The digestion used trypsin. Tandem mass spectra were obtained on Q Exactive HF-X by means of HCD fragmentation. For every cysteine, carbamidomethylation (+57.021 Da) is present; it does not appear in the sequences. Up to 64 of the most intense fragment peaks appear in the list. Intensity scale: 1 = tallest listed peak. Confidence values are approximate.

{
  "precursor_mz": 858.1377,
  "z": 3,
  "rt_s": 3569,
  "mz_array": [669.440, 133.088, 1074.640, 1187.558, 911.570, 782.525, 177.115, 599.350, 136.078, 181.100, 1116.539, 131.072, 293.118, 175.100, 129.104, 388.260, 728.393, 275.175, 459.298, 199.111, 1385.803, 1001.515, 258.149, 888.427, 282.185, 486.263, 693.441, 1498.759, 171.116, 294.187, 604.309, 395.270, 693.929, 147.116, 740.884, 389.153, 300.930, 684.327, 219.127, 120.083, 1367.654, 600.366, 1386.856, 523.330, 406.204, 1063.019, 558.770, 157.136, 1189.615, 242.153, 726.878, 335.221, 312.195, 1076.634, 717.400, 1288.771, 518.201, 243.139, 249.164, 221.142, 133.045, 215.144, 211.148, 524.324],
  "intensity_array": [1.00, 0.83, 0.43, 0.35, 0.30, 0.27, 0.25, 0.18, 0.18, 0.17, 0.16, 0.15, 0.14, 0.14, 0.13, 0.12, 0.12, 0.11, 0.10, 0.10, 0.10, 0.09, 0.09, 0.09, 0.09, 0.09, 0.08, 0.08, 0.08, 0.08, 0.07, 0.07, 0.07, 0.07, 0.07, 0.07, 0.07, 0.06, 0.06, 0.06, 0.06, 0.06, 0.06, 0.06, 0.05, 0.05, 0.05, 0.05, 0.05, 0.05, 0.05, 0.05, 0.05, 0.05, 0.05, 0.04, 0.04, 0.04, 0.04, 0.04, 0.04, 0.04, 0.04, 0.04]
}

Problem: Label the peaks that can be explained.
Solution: 147.116 -> y1 +K, 275.175 -> y2 +Q, 388.260 -> y3 +L, 459.298 -> y4 +A, 669.440 -> y6 +PL, 335.221 -> y6++, 782.525 -> y7 +I, 911.570 -> y8 +E, 1074.640 -> y9 +Y, 1288.771 -> y11 +TL, 1385.803 -> y12 +P, 258.149 -> b2 +KE, 486.263 -> b4 +EV, 599.350 -> b5 +I, 728.393 -> b6 +E, 888.427 -> b7 +C, 1001.515 -> b8 +I, 1116.539 -> b9 +D, 558.770 -> b9++, 1498.759 -> b13, 129.104 -> y1-H2O, 1367.654 -> b12-H2O, 684.327 -> b12-H2O++, 740.884 -> b13-H2O++, 171.116 -> internal PT-CO, 181.100 -> internal PT-H2O, 199.111 -> internal PT, 211.148 -> internal IP, 215.144 -> internal TL, 242.153 -> internal LQ, 243.139 -> internal IE, 282.185 -> internal PLA, 293.118 -> internal YE, 294.187 -> internal PTL-H2O, 312.195 -> internal PTL, 389.153 -> internal CID, 395.270 -> internal IPLA, 406.204 -> internal LYE, 518.201 -> internal ECID, 523.330 -> internal PLALQ, 604.309 -> internal PTLYE, 133.045 -> immonium C(cam), 136.078 -> immonium Y

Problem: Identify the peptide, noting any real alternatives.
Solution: KEEVIECIDAPTLYEIPLALQK, 0.99

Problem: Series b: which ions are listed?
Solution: b2, b4, b5, b6, b7, b8, b9 and b13.

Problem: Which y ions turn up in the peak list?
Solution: y1, y2, y3, y4, y6, y7, y8, y9, y11 and y12.